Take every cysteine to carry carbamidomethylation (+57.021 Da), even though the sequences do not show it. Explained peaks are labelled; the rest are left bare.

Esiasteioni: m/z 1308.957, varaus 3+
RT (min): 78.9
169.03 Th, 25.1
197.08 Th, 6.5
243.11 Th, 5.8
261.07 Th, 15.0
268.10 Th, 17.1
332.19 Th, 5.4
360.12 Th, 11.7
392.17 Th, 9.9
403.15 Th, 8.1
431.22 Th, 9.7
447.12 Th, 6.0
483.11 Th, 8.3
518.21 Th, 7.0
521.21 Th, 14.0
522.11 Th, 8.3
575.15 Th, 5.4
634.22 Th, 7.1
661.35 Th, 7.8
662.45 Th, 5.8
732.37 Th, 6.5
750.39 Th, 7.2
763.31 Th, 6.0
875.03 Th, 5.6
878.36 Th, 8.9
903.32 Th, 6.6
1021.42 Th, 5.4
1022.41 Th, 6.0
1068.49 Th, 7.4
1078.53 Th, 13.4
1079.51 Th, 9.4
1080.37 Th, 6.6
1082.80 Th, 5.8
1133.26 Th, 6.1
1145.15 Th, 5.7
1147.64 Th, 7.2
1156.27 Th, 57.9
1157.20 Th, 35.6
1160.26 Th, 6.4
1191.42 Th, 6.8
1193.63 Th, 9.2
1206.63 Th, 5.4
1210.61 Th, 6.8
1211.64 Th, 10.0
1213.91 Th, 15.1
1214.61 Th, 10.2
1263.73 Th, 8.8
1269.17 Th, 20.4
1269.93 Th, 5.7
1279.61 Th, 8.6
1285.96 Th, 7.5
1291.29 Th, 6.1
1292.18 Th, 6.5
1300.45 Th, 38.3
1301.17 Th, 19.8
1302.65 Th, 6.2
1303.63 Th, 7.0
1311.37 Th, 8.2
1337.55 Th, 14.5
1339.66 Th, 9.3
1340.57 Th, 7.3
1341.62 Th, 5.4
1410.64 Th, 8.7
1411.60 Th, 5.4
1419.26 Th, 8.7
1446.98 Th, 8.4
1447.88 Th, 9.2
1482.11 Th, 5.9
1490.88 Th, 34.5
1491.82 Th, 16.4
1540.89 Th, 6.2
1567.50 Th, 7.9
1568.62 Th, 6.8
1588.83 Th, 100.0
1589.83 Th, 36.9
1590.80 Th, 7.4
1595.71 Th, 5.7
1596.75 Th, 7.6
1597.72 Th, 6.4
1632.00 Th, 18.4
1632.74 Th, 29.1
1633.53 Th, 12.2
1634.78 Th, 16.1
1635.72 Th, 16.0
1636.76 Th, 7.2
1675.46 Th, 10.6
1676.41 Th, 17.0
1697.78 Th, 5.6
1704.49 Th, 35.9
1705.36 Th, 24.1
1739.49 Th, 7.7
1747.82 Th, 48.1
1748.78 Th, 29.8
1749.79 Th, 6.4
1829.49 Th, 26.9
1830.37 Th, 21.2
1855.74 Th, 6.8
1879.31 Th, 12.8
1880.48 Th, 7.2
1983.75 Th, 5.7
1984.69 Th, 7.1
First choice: no peptide assigned

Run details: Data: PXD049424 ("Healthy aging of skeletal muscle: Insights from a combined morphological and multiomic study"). Taxon: Homo sapiens. Conditions of this sample: material: skeletal muscle biopsy; clinical group: healthy (no neuromuscular disorder); extract: whole tissue protein lysate, tryptic digest. Peptides were produced with trypsin as the protease. The mass spectrometer used was Orbitrap Fusion Lumos, with HCD as the fragmentation method. Fragment tolerance: 0.5 m/z.